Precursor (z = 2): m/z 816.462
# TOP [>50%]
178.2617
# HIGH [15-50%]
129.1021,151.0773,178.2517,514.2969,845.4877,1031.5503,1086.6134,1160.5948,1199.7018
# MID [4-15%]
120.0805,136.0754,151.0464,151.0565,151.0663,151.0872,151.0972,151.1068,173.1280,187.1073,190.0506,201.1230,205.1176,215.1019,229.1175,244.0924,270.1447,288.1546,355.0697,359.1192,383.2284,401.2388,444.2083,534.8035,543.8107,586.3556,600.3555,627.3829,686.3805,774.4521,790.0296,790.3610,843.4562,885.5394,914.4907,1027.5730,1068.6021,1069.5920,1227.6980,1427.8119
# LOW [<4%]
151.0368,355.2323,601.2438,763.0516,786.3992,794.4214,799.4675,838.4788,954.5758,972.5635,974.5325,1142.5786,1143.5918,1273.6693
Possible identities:
1) LSSILAKTASNIIDVS (secure)
Theoretical neutral mass: 1630.9142 Da; Share of listed intensity explained: 22%; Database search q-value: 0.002; Source protein: Ragulator complex protein LAMTOR1 (LAMTOR1, Q6IAA8); Residues: 54-69; Taxon: Homo sapiens; Precursor neutral mass: 1630.909 Da
Identified fragments: a2 (173.1280), y2-H2O (187.1073), b2 (201.1230), y2 (205.1176), b3-H2O (270.1447), b3 (288.1546), b4-H2O (383.2284), b4 (401.2388), b11-H2O²⁺ (534.8035), b11²⁺ (543.8107), b12²⁺ (600.3555), b9 (885.5394), b10 (972.5635), b11-H2O (1068.6021), b11-NH3 (1069.5920), b11 (1086.6134), b12 (1199.7018), b14 (1427.8119)

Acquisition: Sample organism: Homo sapiens. Sample details: material: brain tumor tissue; clinical group: medulloblastoma; extract: HLA class II immunoprecipitation (Tü39 and L243). Undigested sample; no protease applied. Which instrument and fragmentation? Orbitrap Fusion Lumos and HCD.